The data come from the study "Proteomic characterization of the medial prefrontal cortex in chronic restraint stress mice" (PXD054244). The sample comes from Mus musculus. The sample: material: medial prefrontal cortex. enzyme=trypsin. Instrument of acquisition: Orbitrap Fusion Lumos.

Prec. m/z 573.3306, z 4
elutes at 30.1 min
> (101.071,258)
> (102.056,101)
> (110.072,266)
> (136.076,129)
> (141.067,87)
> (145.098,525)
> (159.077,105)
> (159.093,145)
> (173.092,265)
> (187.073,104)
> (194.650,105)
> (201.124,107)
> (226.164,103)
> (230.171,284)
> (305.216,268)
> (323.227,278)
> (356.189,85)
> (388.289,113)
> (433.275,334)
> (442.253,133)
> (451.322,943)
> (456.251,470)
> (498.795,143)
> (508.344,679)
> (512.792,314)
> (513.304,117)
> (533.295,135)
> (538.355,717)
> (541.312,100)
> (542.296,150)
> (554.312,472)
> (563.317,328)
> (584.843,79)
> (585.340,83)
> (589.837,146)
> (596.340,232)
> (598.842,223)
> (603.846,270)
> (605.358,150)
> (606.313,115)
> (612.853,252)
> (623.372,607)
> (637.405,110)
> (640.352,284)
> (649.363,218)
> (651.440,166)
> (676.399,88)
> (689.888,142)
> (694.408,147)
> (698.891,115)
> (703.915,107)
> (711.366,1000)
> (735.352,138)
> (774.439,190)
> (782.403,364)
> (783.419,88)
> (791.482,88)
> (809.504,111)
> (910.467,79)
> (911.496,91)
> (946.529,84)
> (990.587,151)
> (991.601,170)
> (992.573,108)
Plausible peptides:
1) (+304.21)-TAPGSLDHITVVTADGK(+304.21) | 0.99
Modifications: a TMTpro tag on the N-terminus and a TMTpro tag on K17
Chemical formula: C88[13C]14H170N22[15N]4O32
Bonds covered: 9 of 16
Species: Mus musculus
Residues whose order the peaks leave open: T1-D7, V12-T13
Annotation:
> (101.071,258) ?
> (102.056,101) ?
> (110.072,266) imm H
> (136.076,129) ?
> (141.067,87) ?
> (145.098,525) ?
> (159.077,105) ?
> (159.093,145) ?
> (173.092,265) ?
> (187.073,104) ?
> (194.650,105) ?
> (201.124,107) ?
> (226.164,103) y1++
> (230.171,284) ?
> (305.216,268) intact tag
> (323.227,278) ?
> (356.189,85) ?
> (388.289,113) ?
> (433.275,334) ?
> (442.253,133) ?
> (451.322,943) y1+
> (456.251,470) ?
> (498.795,143) ?
> (508.344,679) y2+
> (512.792,314) ?
> (513.304,117) ?
> (533.295,135) b8-H2O++
> (538.355,717) ?
> (541.312,100) ?
> (542.296,150) b8++
> (554.312,472) ?
> (563.317,328) ?
> (584.843,79) ?
> (585.340,83) ?
> (589.837,146) b9-H2O++
> (596.340,232) ?
> (598.842,223) b9++
> (603.846,270) ?
> (605.358,150) y3-H2O+
> (606.313,115) ?
> (612.853,252) ?
> (623.372,607) y3+
> (637.405,110) ?
> (640.352,284) b10-H2O++
> (649.363,218) b10++
> (651.440,166) ?
> (676.399,88) y4-H2O+
> (689.888,142) b11-H2O++
> (694.408,147) y4+
> (698.891,115) b11++
> (703.915,107) ?
> (711.366,1000) ?
> (735.352,138) ?
> (774.439,190) ?
> (782.403,364) ?
> (783.419,88) ?
> (791.482,88) ?
> (809.504,111) ?
> (910.467,79) ?
> (911.496,91) b16-H2O++
> (946.529,84) b7+
> (990.587,151) ?
> (991.601,170) ?
> (992.573,108) ?
Another precursor seems to contribute: (+304.21)-GAYDAQGTLSK(+304.21), charge 3, m/z 573.66; its peaks: 433.275 [b2+] | 538.355 [y2+] | 596.340 [b3+] | 651.440 [y3+] | 711.366 [b4+] | 782.403 [b5+] | 809.504 [y5+] | 910.467 [b6+]